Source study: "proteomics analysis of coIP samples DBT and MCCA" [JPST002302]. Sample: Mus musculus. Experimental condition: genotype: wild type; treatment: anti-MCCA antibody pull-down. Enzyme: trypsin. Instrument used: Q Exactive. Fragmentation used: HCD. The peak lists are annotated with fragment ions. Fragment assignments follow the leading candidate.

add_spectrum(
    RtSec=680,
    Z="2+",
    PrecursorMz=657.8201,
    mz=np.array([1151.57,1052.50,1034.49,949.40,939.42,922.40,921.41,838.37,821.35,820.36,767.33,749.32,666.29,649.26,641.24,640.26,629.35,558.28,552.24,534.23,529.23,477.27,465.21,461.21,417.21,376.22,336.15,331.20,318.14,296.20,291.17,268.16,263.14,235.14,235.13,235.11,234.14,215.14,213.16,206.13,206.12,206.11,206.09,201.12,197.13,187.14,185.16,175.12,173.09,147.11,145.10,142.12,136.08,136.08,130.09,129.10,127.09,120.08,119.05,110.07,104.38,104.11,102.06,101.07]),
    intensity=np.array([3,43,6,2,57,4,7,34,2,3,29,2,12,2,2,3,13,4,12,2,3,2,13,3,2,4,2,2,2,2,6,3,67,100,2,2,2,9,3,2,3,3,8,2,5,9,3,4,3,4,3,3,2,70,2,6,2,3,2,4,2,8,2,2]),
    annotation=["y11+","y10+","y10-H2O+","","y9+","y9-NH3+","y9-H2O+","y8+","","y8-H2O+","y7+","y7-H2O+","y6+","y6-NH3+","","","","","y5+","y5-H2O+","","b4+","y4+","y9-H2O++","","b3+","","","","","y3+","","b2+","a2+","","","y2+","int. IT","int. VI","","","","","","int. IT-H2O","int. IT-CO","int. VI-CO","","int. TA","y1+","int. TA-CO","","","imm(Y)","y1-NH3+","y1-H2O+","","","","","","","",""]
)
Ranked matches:
1. YVITATNSC(pam)GSK (prob. 0.90)
Calculated mass: 1313.6286 Da; Precursor error: -2.2 ppm; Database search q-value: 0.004; From protein: Titin (Ttn, A2ASS6); Species: Mus musculus; Neutral mass: 1313.626 Da; Residues the ladder does not order: none